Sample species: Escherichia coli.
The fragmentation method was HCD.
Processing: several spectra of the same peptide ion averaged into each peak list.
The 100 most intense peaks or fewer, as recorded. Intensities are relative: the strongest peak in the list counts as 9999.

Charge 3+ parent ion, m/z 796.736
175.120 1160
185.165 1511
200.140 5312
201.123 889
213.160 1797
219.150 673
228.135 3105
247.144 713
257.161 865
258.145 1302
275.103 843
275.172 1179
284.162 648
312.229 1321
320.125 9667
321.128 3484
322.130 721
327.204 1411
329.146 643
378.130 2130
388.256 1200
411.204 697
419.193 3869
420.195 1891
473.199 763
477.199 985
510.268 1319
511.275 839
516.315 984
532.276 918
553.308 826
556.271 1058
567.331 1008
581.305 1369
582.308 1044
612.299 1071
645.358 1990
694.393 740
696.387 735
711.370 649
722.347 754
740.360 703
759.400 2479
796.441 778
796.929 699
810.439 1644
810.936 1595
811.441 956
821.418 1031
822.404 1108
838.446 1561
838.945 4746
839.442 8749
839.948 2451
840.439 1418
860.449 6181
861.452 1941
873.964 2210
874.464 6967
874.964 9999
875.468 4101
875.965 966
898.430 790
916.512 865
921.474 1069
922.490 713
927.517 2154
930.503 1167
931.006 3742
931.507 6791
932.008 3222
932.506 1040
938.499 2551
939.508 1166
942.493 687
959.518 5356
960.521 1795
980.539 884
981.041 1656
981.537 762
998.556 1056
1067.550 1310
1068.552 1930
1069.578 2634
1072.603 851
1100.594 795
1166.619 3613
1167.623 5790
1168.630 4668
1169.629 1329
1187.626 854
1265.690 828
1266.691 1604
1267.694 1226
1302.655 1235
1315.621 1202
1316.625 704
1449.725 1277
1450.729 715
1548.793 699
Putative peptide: NIVN(deam)DPSVVFDDIVTNEQIQK - 99%
PTMs: deamidation on N4 | Calculated monoisotopic mass: 2387.1856 Da | Matched intensity: 25% | Protein: Ribonucleoside-diphosphate reductase 1 subunit beta (nrdB, P69924) | Residues: 129-149 | Organism: Escherichia coli | Order taken from the database: N1-I2, N4-V8, Q20-K21
Explained peaks: 860.449 (y7+), 959.518 (y8+), 200.140 (a2+), 228.135 (b2+), 759.400 (y6+), 378.130 (internal-FDD), 645.358 (y5+), 861.452 (y7+ isotope), 960.521 (y8+ isotope), 327.204 (b3+), 258.145 (y2-NH3+), 1449.725 (y12+), 1302.655 (y11+), 388.256 (y3+), 275.172 (y2+), 822.404 (b8-H2O+), 921.474 (b9-H2O+), 477.199 (internal-VFDD), 516.315 (y4+), 257.161 (y2-H2O+), 1187.626 (y10+), 1072.603 (y9+), 473.199 (internal-TNEQ), 1450.729 (y12+ isotope), 922.490 (b9-H2O+ isotope), 1548.793 (y13+), 942.493 (y8-NH3+), 284.162 (internal-PSV)